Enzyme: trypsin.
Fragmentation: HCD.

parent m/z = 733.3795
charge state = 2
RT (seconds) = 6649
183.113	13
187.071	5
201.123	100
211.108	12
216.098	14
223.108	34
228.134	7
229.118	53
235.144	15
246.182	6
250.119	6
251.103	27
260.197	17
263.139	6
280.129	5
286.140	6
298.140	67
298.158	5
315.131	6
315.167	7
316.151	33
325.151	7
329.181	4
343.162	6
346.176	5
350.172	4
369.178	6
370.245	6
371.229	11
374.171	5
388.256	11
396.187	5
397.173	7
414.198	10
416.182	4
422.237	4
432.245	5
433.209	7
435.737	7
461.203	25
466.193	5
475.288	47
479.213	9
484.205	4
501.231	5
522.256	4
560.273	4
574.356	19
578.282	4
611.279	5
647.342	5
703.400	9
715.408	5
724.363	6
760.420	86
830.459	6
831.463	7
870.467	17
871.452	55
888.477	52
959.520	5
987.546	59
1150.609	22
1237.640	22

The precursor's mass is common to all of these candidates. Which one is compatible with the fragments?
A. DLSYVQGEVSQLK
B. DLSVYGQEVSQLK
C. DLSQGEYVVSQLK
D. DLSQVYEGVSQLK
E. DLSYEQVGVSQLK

A fits best. For the b and y ions, the match counts are 14 for A, 12 for B, 9 for C, 9 for D and 10 for E.

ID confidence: 99%
Identified fragments:
| m/z | ion |
|---|---|
| 187.071 | internal-GE |
| 201.123 | a2 |
| 211.108 | b2-H2O |
| 216.098 | internal-SQ |
| 223.108 | internal-SY-CO |
| 228.134 | internal-VQ |
| 229.118 | b2 |
| 235.144 | internal-YV-CO |
| 251.103 | internal-SY |
| 260.197 | y2 |
| 263.139 | internal-YV |
| 286.140 | internal-GEV |
| 298.140 | b3-H2O |
| 315.131 | internal-QGE |
| 315.167 | internal-VSQ |
| 316.151 | b3 |
| 329.181 | internal-SQL |
| 350.172 | internal-SYV |
| 370.245 | y3-H2O |
| 371.229 | y3-NH3 |
| 388.256 | y3 |
| 414.198 | internal-VQGE |
| 435.737 | y8-H2O^2 |
| 461.203 | b4-H2O |
| 475.288 | y4 |
| 479.213 | b4 |
| 560.273 | b5-H2O |
| 574.356 | y5 |
| 578.282 | b5 |
| 703.400 | y6 |
| 760.420 | y7 |
| 870.467 | y8-H2O |
| 871.452 | y8-NH3 |
| 888.477 | y8 |
| 987.546 | y9 |
| 1150.609 | y10 |
| 1237.640 | y11 |